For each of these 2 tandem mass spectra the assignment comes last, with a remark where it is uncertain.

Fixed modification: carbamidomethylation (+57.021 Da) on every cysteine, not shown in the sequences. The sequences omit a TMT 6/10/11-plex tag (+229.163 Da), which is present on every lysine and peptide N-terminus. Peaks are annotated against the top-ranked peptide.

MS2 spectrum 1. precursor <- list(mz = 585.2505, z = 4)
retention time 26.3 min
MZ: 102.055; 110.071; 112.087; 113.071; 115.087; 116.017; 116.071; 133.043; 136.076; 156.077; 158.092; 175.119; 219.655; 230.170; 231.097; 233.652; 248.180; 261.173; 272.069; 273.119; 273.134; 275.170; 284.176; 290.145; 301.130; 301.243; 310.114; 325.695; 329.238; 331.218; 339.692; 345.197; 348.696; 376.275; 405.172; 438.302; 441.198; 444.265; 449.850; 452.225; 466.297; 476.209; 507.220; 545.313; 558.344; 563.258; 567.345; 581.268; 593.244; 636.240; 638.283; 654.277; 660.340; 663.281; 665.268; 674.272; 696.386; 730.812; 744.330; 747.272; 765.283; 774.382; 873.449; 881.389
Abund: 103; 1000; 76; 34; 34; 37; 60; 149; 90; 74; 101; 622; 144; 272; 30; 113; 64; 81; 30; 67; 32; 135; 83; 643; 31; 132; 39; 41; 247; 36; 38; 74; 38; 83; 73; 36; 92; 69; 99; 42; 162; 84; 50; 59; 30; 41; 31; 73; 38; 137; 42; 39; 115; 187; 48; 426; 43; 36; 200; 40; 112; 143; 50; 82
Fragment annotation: 110.071 = imm(H), 290.145 = y2, 175.119 = y1, 674.272 = b9++, 230.170 = intact tag, 329.238 = b1, 466.297 = b2, 133.043 = imm(C(cam)), 636.240 = y5, 275.170 = b3-H2O++, 301.243 = a1, 233.652 = b2++, 765.283 = y6, 102.055 = imm(E), 158.092 = y1-NH3, 449.850 = b9+++, 476.209 = y4, 284.176 = b3++, 112.087 = imm(R-NH3), 405.172 = y3, 273.119 = y2-NH3, 665.268 = b9-H2O++, 696.386 = b4, 747.272 = y6-H2O, 310.114 = y5-NH3++, 593.244 = y10++, 348.696 = b4++, 339.692 = b4-H2O++, 438.302 = a2, 730.812 = b10++, 567.345 = b3, 231.097 = TE internal
Peptide matches:
* VHTECCHGDLLECADDR and a sodium ion in place of a proton (+21.982 Da), position not fixed by the fragments, 90%
Protein: Albumin (ALB, P02768)

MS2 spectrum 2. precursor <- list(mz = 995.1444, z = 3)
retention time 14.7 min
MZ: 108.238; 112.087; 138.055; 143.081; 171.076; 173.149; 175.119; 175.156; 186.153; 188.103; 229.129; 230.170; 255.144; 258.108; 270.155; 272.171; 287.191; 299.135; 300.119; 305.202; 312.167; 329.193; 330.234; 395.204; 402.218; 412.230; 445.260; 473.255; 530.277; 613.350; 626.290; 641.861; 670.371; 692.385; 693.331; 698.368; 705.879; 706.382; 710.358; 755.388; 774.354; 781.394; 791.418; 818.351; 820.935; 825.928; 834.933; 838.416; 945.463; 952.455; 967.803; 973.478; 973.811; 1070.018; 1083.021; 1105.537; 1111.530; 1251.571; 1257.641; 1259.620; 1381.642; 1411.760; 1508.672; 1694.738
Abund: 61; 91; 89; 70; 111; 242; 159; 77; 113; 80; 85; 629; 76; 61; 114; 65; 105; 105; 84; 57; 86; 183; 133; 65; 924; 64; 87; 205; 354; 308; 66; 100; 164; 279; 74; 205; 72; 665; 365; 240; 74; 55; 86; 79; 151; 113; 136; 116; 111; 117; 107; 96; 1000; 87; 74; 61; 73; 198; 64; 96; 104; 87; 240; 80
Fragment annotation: 973.811 = parent-CH4SO+++, 402.218 = b2, 706.382 = b11++, 230.170 = intact tag, 710.358 = y7-CH4SO, 530.277 = b4, 613.350 = b9++, 1508.672 = y16-CH4SO, 755.388 = b7, 473.255 = b3, 698.368 = b6, 1251.571 = y13-CH4SO, 329.193 = y3, 670.371 = a6, 175.119 = y1, 834.933 = b14++, 952.455 = y10-CH4SO, 838.416 = y9-CH4SO, 825.928 = b14-H2O++, 171.076 = GP(ox) internal, 299.135 = P(ox)GQ internal, 287.191 = b1, 641.861 = b10++, 112.087 = imm(R-NH3), 445.260 = a3, 1070.018 = b19++, 1411.760 = b11, 312.167 = y3-NH3, 791.418 = b13++, 300.119 = GEP(ox) internal, 1694.738 = y18-CH4SO, 255.144 = y2-NH3, 774.354 = y7, 143.081 = GP(ox)-CO internal, 272.171 = y2, 412.230 = y4-CH4SO, 1105.537 = b20++, 258.108 = P(ox)GS internal, 781.394 = y8-CH4SO
Peptide matches:
* GDAGPAGP(ox)KGEP(ox)GSP(ox)GENGAP(ox)GQM(ox)GPR, 75%

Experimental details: The analysed material came from Homo sapiens. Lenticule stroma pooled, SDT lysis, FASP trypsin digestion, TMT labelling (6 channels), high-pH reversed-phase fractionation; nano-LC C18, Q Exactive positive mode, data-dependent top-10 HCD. The digesting enzyme was trypsin. Acquisition details: instrument Q Exactive, fragmentation HCD.